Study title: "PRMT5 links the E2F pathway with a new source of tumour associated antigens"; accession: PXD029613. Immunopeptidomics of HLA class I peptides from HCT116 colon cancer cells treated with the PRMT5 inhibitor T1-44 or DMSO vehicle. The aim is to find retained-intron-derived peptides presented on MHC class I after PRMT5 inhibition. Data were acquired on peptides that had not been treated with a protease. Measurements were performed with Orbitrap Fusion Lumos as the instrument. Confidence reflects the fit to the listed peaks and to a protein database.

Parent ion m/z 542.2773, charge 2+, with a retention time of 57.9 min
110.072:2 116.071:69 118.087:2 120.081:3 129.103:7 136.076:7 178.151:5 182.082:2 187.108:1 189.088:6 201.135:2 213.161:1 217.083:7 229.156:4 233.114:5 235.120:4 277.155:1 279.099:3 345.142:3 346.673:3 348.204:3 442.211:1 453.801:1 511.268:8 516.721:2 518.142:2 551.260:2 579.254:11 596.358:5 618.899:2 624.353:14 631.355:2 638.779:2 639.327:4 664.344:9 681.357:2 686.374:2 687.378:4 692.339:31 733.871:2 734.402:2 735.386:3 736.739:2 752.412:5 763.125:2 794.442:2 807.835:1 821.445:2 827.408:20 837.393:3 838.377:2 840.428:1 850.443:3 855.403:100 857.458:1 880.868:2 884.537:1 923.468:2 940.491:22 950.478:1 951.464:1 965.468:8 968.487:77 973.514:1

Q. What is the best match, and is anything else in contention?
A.
1. SEQPHIYIP - 99%

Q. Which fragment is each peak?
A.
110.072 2 immonium H
116.071 69 y1
118.087 2 ?
120.081 3 ?
129.103 7 ?
136.076 7 immonium Y
178.151 5 ?
182.082 2 ?
187.108 1 ?
189.088 6 a2
201.135 2 ?
213.161 1 ?
217.083 7 b2
229.156 4 y2
233.114 5 ?
235.120 4 internal PH
277.155 1 internal IY
279.099 3 ?
345.142 3 b3
346.673 3 b6^2
348.204 3 internal PHI
442.211 1 ?
453.801 1 ?
511.268 8 internal PHIY
516.721 2 ?
518.142 2 ?
551.260 2 a5
579.254 11 b5
596.358 5 ?
618.899 2 ?
624.353 14 internal PHIYI
631.355 2 ?
638.779 2 ?
639.327 4 ?
664.344 9 a6
681.357 2 ?
686.374 2 ?
687.378 4 ?
692.339 31 b6
733.871 2 ?
734.402 2 ?
735.386 3 ?
736.739 2 ?
752.412 5 ?
763.125 2 ?
794.442 2 ?
807.835 1 ?
821.445 2 ?
827.408 20 a7
837.393 3 b7-H2O
838.377 2 b7-NH3
840.428 1 ?
850.443 3 y7-NH3
855.403 100 b7
857.458 1 ?
880.868 2 ?
884.537 1 ?
923.468 2 ?
940.491 22 a8
950.478 1 b8-H2O
951.464 1 b8-NH3
965.468 8 ?
968.487 77 b8
973.514 1 ?

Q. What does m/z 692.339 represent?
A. The signal at m/z 692.339 is annotated b6: the first 6 residues (SEQPHI), charge 1+.